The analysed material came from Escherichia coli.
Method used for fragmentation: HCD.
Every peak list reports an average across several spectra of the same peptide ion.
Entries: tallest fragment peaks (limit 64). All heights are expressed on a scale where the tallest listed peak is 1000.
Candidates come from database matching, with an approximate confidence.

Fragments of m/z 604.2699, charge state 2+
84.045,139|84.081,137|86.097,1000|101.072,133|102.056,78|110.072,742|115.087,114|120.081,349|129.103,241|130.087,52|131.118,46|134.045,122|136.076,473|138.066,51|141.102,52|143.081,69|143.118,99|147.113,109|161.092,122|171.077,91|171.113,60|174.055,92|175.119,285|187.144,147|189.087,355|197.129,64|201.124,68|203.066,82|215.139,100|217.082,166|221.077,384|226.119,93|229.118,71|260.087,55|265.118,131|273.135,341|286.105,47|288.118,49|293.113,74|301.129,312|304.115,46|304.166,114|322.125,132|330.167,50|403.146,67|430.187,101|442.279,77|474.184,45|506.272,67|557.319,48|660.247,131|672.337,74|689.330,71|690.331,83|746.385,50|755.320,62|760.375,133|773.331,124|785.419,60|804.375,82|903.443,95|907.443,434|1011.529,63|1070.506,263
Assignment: TDADAADLITSD - 99%
Calculated mass: 1206.5252 Da
Protein: Isocitrate lyase (aceA, P0A9G6)
Residues whose order the peaks leave open: T1-D2, A6-D7
Annotated peaks:
ion	m/z
imm L/I	86.097
y1	134.045
a2	189.087
y2-H2O	203.066
b2	217.082
y2	221.077
b3	288.118
y3-H2O	304.115
y3	322.125
b4	403.146
b5	474.184
b7	660.247
b8-H2O	755.320
b8	773.331